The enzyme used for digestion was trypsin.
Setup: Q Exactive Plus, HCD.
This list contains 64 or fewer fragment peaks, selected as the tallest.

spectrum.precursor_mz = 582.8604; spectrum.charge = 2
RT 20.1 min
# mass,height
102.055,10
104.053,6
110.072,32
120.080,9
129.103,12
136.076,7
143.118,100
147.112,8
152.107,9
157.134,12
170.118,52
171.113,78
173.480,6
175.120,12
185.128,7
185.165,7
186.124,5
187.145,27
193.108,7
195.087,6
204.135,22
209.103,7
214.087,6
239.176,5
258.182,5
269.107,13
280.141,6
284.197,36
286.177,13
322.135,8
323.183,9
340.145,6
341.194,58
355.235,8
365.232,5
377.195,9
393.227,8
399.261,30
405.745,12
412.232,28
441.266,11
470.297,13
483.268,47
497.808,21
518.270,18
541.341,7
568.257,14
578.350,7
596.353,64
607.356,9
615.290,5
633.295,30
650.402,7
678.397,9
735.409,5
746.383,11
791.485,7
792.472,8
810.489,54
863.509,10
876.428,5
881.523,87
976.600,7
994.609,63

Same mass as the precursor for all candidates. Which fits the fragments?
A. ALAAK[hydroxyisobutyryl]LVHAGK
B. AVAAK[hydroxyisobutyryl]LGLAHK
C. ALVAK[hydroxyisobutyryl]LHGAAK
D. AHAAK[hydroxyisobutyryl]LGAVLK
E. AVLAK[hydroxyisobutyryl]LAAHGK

AVLAK[hydroxyisobutyryl]LAAHGK (E). Tally of matched b and y ions: 5 for A, 4 for B, 10 for C, 5 for D and 15 for E.

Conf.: 90%
Peak identities: 143.118 -> a2; 881.523 -> y8; 171.113 -> b2; 596.353 -> y6; 994.609 -> y9; 341.194 -> y3; 810.489 -> y7; 483.268 -> y5; 284.197 -> b3; 110.072 -> Imm-H; 399.261 -> int LAK[hydroxyisobutyryl]; 412.232 -> y4; 204.135 -> y2; 497.808 -> y9^2; 286.177 -> int AK[hydroxyisobutyryl]; 470.297 -> int AK[hydroxyisobutyryl]LA; 157.134 -> int LA-CO; 405.745 -> y7^2; 129.103 -> y1-H2O; 441.266 -> y8^2; 323.183 -> y3-H2O; 393.227 -> int LAAH; 147.112 -> y1; 355.235 -> b4; 185.128 -> int LA; 209.103 -> int AH; 280.141 -> int AAH; 195.087 -> int HG; 258.182 -> int AK[hydroxyisobutyryl]-CO; 186.124 -> y2-H2O